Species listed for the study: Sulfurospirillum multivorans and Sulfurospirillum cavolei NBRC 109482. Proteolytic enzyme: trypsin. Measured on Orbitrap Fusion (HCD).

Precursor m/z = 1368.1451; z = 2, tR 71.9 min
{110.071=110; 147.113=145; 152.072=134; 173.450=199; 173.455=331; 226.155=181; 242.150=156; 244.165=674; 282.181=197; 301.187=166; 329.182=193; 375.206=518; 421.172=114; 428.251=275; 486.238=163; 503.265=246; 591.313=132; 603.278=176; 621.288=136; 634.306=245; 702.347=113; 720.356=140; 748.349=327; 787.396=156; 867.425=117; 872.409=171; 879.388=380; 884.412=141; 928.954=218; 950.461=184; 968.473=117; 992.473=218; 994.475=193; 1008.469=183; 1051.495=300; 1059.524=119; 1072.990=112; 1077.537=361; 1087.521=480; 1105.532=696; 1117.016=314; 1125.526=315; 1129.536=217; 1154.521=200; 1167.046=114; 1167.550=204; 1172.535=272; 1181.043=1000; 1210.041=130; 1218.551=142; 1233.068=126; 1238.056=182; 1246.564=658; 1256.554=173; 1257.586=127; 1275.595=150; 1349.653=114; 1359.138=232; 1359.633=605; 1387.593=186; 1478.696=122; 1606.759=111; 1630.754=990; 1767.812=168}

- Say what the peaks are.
  147.113 is y1+, 244.165 is y2+, 375.206 is y3+, 503.265 is y4+, 634.306 is y5+, 748.349 is y6+, 879.388 is y7+, 992.473 is y8+, 1129.536 is y9+, 1257.586 is y10+, 1630.754 is y13+, 1767.812 is y14+, 884.412 is y14++, 1008.469 is y16++, 1072.990 is y17++, 1154.521 is y18++, 1218.551 is y19++, 428.251 is b4+, 591.313 is b5+, 720.356 is b6+, 867.425 is b7+, 968.473 is b8+, 1105.532 is b9+, 1349.653 is b11+, 1478.696 is b12+, 1606.759 is b13+, 872.409 is b14++, 928.954 is b15++, 994.475 is b16++, 1051.495 is b17++, 1117.016 is b18++, 1181.043 is b19++, 1246.564 is b20++, 226.155 is y2-H2O+, 486.238 is y4-NH3+, 1210.041 is y19-NH3++, 282.181 is b3-H2O+, 702.347 is b6-H2O+, 950.461 is b8-H2O+, 1087.521 is b9-H2O+, 1172.535 is b19-NH3++, 1238.056 is b20-NH3++, 1077.537 is a9+, 1359.138 is parent-H2O++, 1359.633 is parent-NH3++, 242.150 is internal-IQ, 329.182 is internal-SIQ, 421.172 is internal-QYE, 110.071 is immonium H

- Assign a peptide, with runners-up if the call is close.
  VSIQYEFTHPFEQHLMNMQMPK - 99%

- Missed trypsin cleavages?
  Count: 0.